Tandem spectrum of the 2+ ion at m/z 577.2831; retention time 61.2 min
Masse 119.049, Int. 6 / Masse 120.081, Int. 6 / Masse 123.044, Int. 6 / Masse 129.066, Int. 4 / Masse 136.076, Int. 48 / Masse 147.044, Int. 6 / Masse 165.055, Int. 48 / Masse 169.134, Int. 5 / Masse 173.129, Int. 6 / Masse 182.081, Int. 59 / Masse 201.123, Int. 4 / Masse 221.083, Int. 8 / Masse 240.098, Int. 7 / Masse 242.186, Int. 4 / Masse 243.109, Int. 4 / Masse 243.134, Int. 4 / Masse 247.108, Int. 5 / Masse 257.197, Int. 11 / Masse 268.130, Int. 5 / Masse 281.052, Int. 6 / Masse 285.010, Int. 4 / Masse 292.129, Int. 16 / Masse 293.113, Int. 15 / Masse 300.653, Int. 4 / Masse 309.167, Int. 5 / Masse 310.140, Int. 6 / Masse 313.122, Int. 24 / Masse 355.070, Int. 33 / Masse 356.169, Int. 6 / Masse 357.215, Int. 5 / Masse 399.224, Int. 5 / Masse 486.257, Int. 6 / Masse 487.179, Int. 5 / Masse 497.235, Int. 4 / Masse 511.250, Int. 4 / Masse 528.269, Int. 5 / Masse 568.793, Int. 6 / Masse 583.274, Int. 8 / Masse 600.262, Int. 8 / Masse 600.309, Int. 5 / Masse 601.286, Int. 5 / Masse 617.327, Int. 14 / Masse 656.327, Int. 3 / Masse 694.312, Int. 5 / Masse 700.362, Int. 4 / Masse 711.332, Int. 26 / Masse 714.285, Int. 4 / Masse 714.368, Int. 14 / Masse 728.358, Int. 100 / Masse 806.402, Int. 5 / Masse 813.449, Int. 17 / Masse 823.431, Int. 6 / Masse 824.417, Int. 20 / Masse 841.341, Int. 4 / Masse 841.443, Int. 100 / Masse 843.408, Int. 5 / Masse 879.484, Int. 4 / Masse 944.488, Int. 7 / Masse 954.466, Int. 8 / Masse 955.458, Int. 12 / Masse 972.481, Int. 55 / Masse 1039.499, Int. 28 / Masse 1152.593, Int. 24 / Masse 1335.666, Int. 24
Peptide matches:
  KIDENQLMY: confident, 99%
PTMs: none
Calculated mass: 1152.5485 Da
Matched intensity: 57%
Bonds covered: 7 of 8
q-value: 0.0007
Precursor neutral mass: 1152.552 Da
Residues the ladder does not order: K1-I2
Assigned peaks:
y1 182.081
y2 313.122
b2 242.186
b3 357.215
b4 486.257
b5^2 300.653
b6 728.358
b7 841.443
b8 972.481
b5-NH3 583.274
b6-NH3 711.332
b6-NH3^2 356.169
b7-H2O 823.431
b7-NH3 824.417
b8-H2O 954.466
b8-NH3 955.458
a6 700.362
a7 813.449
a8 944.488
internal-NQ 243.109
internal-DENQ 487.179
imm. Y 136.076

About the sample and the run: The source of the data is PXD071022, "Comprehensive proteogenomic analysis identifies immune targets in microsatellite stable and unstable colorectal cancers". The specimen is from Homo sapiens. The sample: material: primary tumor tissue (rectum); clinical group: rectum adenocarcinoma; extract: HLA class I peptides (W6/32 immunoprecipitation). Peptides analyzed as is, no protease digest. Acquired on Orbitrap Ascend.